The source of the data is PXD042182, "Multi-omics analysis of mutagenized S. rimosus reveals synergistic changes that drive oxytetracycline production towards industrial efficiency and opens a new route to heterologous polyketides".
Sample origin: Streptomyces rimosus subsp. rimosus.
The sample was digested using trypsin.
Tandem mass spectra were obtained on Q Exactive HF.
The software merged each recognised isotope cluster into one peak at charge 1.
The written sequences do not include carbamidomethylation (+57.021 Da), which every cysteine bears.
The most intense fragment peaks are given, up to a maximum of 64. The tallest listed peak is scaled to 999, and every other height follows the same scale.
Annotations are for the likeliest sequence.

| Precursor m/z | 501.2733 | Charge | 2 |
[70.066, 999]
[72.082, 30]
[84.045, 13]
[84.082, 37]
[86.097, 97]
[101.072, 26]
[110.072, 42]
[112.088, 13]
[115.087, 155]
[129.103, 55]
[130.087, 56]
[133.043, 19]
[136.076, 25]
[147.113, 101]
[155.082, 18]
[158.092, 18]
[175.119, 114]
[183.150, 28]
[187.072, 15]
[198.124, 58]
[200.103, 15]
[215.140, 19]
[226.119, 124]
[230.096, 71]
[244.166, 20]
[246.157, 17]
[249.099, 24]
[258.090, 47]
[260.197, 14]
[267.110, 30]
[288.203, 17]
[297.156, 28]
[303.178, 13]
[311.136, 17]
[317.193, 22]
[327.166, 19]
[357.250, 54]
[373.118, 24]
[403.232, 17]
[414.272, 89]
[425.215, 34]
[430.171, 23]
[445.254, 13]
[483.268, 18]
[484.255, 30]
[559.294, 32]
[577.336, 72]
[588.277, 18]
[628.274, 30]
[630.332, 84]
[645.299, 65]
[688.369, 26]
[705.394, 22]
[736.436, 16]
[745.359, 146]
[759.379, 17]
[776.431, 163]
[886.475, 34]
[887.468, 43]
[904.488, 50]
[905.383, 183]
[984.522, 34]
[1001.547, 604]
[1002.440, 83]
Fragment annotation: 147.113 -> y1 | 260.197 -> y2 | 357.250 -> y3 | 414.272 -> y4 | 577.336 -> y5 | 705.394 -> y6 | 776.431 -> y7 | 904.488 -> y8 | 226.119 -> b2 | 297.156 -> b3 | 425.215 -> b4 | 588.277 -> b5 | 645.299 -> b6 | 129.103 -> y1-H2O | 130.087 -> y1-NH3 | 688.369 -> y6-NH3 | 887.468 -> y8-NH3 | 628.274 -> b6-NH3 | 198.124 -> a2 | 1001.547 -> precursor | 155.082 -> internal-GP | 200.103 -> internal-QA | 70.066 -> immonium P | 84.045 -> immonium Q-NH3 | 84.082 -> immonium K-NH3 | 86.097 -> immonium L/I | 101.072 -> immonium Q | 136.076 -> immonium Y
Proposed peptides: {"PQAQYGPIK": "99%"}
Mods: none; Calculated mass: 1000.5342 Da; Error: -2.1 ppm; Share of listed intensity explained: 66%; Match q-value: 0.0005; From protein: Formaldehyde dismutase (fdm1, A0ABY3YVS7); Observed mass: 1000.532 Da; Peptide ends: one end was not made by the enzyme; Order not fixed by the main ion series: none